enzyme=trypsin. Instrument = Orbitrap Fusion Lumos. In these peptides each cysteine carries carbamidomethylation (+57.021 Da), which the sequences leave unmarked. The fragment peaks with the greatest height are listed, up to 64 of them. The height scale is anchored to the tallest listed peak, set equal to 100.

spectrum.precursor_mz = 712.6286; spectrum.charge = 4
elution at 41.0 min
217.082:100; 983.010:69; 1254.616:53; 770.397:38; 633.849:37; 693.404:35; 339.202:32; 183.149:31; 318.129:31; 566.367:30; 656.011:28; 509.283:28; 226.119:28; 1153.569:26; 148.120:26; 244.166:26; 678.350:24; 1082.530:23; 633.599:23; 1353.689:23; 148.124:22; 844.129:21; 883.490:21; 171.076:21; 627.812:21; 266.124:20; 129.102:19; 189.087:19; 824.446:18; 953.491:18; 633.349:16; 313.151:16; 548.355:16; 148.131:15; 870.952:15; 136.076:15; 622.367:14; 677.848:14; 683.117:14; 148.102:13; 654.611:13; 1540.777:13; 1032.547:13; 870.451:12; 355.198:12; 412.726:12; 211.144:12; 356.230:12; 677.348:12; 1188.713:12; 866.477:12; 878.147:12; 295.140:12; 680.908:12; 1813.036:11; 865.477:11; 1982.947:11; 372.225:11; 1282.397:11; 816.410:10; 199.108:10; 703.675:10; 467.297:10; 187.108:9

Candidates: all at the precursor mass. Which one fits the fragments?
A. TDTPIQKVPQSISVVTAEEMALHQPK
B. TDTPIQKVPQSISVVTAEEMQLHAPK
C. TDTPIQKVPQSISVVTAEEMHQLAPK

TDTPIQKVPQSISVVTAEEMALHQPK, labeled A.

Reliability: 99%
Peak identities: 244.166 is y2 | 372.225 is y3 | 509.283 is y4 | 622.367 is y5 | 693.404 is y6 | 824.446 is y7 | 412.726 is y7²⁺ | 953.491 is y8 | 1082.530 is y9 | 1153.569 is y10 | 1254.616 is y11 | 627.812 is y11²⁺ | 1353.689 is y12 | 677.348 is y12²⁺ | 770.397 is y14²⁺ | 870.451 is y16²⁺ | 983.010 is y18²⁺ | 1032.547 is y19²⁺ | 844.129 is y23³⁺ | 633.349 is y23⁴⁺ | 217.082 is b2 | 318.129 is b3 | 883.490 is b8 | 129.102 is y1-H2O | 355.198 is y3-NH3 | 865.477 is b8-H2O | 189.087 is a2 | 183.149 is internal PI-CO | 187.108 is internal SV | 199.108 is internal TP | 211.144 is internal PI | 226.119 is internal PQ | 266.124 is internal HQ | 295.140 is internal PQS-H2O | 313.151 is internal PQS | 339.202 is internal PIQ | 356.230 is internal QKV | 467.297 is internal PIQK | 566.367 is internal PIQKV | 633.599 is y23⁴⁺ 13C | 633.849 is y23⁴⁺ 13C2 | 677.848 is y12²⁺ 13C | 866.477 is b8-H2O 13C | 870.952 is y16²⁺ 13C